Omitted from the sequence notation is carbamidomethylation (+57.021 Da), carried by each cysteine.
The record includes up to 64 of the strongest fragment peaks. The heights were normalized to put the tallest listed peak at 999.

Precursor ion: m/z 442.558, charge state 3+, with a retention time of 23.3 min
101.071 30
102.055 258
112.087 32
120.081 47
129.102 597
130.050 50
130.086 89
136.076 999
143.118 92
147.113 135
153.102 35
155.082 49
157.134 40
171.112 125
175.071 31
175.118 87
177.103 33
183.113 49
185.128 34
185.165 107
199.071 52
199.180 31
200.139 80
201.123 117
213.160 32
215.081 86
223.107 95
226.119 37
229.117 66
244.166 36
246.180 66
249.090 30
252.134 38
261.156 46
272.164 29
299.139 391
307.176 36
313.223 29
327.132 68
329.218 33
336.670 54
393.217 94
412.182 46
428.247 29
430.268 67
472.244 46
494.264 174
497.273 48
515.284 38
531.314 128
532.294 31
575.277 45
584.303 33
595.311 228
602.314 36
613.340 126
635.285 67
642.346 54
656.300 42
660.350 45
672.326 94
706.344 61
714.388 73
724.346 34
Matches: {"AKLDSSETTM[Oxidation]VK": "99%"}
Modifications: oxidation on M10
Formula: C54H96N14O22S
Calculated monoisotopic mass: 1324.6544 Da
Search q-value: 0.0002
Protein's organism: Homo sapiens
Peak labels: 102.055 -> E immonium, 129.102 -> y(1)-H2O, 130.086 -> y(1)-NH3, 147.113 -> y(1), 183.113 -> b(2)-NH3, 200.139 -> b(2), 246.180 -> y(2), 313.223 -> b(3), 329.218 -> y(3)-CH4SO, 393.217 -> y(3), 428.247 -> b(4), 430.268 -> y(4)-CH4SO, 494.264 -> y(4), 497.273 -> b(5)-H2O, 515.284 -> b(5), 531.314 -> y(5)-CH4SO, 584.303 -> b(6)-H2O, 595.311 -> y(5), 602.314 -> b(6), 706.344 -> y(6)-H2O

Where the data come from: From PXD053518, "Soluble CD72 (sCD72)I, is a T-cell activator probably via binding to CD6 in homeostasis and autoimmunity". Sampled organism(s): Homo sapiens. Sample conditions: material: activated CD4+ T cells; clinical group: healthy; extract: anti-V5 immunoprecipitation, in-gel tryptic digest. The proteins had been digested by trypsin. Fragmentation: HCD; instrument: Q Exactive HF.